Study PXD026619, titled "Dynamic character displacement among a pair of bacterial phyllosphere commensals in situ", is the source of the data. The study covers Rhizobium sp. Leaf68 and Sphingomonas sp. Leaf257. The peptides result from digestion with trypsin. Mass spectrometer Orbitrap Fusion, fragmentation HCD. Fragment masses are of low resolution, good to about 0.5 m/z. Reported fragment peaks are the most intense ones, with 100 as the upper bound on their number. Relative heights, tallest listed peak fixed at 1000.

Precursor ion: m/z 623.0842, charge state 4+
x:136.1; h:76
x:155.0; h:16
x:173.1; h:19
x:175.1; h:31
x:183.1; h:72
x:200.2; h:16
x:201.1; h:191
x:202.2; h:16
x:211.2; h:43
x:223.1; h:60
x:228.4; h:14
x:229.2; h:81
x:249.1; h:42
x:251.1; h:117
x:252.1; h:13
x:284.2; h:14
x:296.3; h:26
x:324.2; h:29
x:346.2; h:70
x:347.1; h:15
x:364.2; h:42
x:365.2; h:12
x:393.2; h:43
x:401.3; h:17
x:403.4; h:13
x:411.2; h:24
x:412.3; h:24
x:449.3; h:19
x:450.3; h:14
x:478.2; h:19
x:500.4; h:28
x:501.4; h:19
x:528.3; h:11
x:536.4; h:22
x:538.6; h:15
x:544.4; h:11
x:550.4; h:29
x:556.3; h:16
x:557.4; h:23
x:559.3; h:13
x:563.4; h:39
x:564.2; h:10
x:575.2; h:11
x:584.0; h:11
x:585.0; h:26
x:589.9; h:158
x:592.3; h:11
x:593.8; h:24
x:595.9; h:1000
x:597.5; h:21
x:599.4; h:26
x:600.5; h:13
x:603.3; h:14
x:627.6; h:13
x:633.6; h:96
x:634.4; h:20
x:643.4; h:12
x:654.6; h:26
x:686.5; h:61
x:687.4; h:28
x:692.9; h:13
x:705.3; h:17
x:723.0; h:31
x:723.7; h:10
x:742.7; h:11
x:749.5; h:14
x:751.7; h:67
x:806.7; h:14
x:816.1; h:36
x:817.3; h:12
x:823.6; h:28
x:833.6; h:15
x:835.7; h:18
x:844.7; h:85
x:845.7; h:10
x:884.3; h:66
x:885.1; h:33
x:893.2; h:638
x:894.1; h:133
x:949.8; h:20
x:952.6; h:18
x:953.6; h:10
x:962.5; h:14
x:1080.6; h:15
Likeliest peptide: EVISYIPGEGHNLQEHSVVLIR (secure, 99%)
Modifications: none
Formula: C111H177N31O34
Bonds covered: 14 of 21
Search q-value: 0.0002
Stretches of unproven order: E1-V2, I3-Y5, L13-E15, V19-I21
Assignments: immonium Y (136.1), y1 (175.1), a2 or y3^2 (201.1), b2-18 (211.2), b2 (229.2), y4^2 (251.1), b3-18 (324.2), b4-18 (411.2), y4 (500.4), y16-18^3 (589.9), y16^3 (595.9), y10^2 (597.5), y5 (599.4), y5 M+1 (600.5), y17^3 (633.6), y11^2 (654.6), y6 (686.5), y12^2 (723.0), y13^2 (751.7), y14^2 (816.1), y7 (823.6), y15^2 (844.7), y16^2 (893.2), y17^2 (949.8)